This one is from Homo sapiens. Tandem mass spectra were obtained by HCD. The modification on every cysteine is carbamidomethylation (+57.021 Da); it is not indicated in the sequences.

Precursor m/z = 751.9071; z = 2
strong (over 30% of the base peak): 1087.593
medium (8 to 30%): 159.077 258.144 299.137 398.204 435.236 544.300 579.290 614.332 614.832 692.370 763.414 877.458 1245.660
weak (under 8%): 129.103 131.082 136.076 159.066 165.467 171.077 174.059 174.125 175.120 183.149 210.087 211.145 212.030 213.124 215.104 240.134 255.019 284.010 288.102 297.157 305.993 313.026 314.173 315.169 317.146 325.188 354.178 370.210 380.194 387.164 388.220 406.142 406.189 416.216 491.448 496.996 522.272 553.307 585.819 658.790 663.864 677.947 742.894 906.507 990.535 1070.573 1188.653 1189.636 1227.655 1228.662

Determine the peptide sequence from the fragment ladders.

The 2+ precursor ion, m/z 751.9071, has neutral mass 1501.800 Da.

y series | from C-terminus | start H2O + H+ (19.018):
y1 175.120: +156.102 = R
y3 435.236: +260.116 = tentatively L/I + M(+15.99), or P + Y, order unknown
y4 522.272: +87.036 = S
y5 579.290: +57.018 = G
y6 692.370: +113.080 = L/I
y7 763.414: +71.044 = A
y8 877.458: +114.044 = N
y9 990.535: +113.077 = L/I
y10 1087.593: +97.058 = P
y11 1188.653: +101.060 = T
y12 1245.660: +57.007 = G
MH+ exceeds the last y ion by 257.15, corresponding to tentatively E + K, or R + T, order unknown

b series read N-terminus first; origin at a proton (1.007):
b2 159.077: +158.070 = tentatively A + S, or G + T, order unknown
b3 258.144: +99.067 = V
b4 315.169: +57.025 = G
b5 416.216: +101.047 = T

So far the sequence reads [158.070 Da]VGTPLNALGS[260.116 Da]R, with masses in place of the unread parts. Mass does not tell L from I, so L stands for either.

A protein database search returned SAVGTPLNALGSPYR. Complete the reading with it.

SA weighs 158.069, for the gap of 158.070.
PY weighs 260.116, for the gap of 260.116.
Peptide mass: 1501.789 Da (calculated).

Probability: 99%
Fragment assignments: y10+ = 1087.593, y12+ = 1245.660, y10++ = 544.300, y5+ = 579.290, y8+ = 877.458, b2+ = 159.077, y6+ = 692.370, b3+ = 258.144, b5-H2O+ = 398.204, y12-NH3++ = 614.832, y12-H2O++ = 614.332, y7+ = 763.414, y3+ = 435.236, b5+ = 416.216, y11-H2O++ = 585.819, precursor-H2O++ = 742.894, b4+ = 315.169, y4+ = 522.272, y9+ = 990.535, int. PLN = 325.188, a2+ = 131.082, y11+ = 1188.653, b3-H2O+ = 240.134, a5+ = 388.220, y12-H2O+ iso1 = 1228.662, int. PL-CO = 183.149, y12-H2O+ = 1227.655, y10-NH3+ = 1070.573, b4-H2O+ = 297.157, y13-H2O++ = 663.864, y1+ = 175.120, b10-H2O+ = 906.507, int. PL = 211.145, Imm-Y = 136.076